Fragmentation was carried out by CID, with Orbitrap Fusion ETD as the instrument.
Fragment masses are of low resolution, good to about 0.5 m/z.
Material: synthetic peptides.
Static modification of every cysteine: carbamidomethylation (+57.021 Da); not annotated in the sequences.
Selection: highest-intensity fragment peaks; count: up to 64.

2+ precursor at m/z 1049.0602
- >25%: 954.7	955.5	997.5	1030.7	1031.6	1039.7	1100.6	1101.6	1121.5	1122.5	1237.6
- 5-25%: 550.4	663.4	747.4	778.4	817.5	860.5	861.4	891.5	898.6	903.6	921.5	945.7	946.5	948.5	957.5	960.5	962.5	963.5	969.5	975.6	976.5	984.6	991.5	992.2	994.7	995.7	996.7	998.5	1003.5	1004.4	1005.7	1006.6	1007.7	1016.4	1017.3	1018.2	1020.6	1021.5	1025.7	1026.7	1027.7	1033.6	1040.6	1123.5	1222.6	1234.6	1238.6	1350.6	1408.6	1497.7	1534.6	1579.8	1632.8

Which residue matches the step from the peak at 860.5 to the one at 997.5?
They sit 137.0 apart, and that matches histidine (H) (residue mass 137.1).

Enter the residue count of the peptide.
19 amino acid residues.

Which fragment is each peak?
747.4 -> b6 | 817.5 -> y8 | 860.5 -> b7 | 861.4 -> b7 13C | 946.5 -> y9 | 969.5 -> a8 | 991.5 -> y18++ | 997.5 -> b8 | 998.5 -> b8 13C | 1003.5 -> y10 | 1004.4 -> y10 13C | 1100.6 -> y11 | 1101.6 -> y11 13C | 1237.6 -> y12 | 1238.6 -> y12 13C | 1350.6 -> y13 | 1497.7 -> y14 | 1579.8 -> b14

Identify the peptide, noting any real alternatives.
1. DLEEIFLHPGESVIQVSGK | 90%

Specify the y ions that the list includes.
y8, y9, y10, y11, y12, y13, y14 and y18.

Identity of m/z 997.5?
The peak at m/z 997.5 comes from b8, that is, the first 8 residues (DLEEIFLH), charge 1+.

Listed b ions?
b6, b7, b8 and b14.